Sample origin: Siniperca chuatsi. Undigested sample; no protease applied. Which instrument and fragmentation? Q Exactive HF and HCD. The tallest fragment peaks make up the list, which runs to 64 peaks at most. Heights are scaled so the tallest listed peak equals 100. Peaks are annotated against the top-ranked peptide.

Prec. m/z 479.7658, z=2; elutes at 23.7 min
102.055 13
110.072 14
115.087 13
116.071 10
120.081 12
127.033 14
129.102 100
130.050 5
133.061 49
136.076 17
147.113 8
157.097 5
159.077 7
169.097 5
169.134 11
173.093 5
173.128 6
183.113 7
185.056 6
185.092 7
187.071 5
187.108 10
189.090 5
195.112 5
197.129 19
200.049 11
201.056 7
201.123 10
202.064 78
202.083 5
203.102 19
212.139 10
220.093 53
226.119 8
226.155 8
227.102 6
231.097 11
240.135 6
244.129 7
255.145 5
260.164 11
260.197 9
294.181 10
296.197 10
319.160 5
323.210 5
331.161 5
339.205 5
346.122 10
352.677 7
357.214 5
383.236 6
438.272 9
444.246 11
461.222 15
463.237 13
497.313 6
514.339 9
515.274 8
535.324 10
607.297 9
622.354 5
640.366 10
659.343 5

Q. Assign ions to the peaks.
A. y1+ at 133.061, y2+ at 220.093, y3+ at 319.160, b2+ at 244.129, b3+ at 331.161, b4+ at 444.246, b6+ at 640.366, y2-H2O+ at 202.083, b2-H2O+ at 226.119, b2-NH3+ at 227.102, b6-H2O+ at 622.354, PVV internal at 296.197

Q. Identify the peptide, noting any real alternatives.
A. {"DKSLPVVSN": "firm, 99%"}

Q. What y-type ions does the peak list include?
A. y1, y2 and y3.

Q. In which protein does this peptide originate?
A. Glyceraldehyde-3-phosphate dehydrogenase (D7RF66), residues 139 to 147.

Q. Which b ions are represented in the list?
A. b2, b3, b4 and b6.

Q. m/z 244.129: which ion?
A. The ion observed at m/z 244.129 is b2+. It represents the first 2 residues (DK), charge 1+.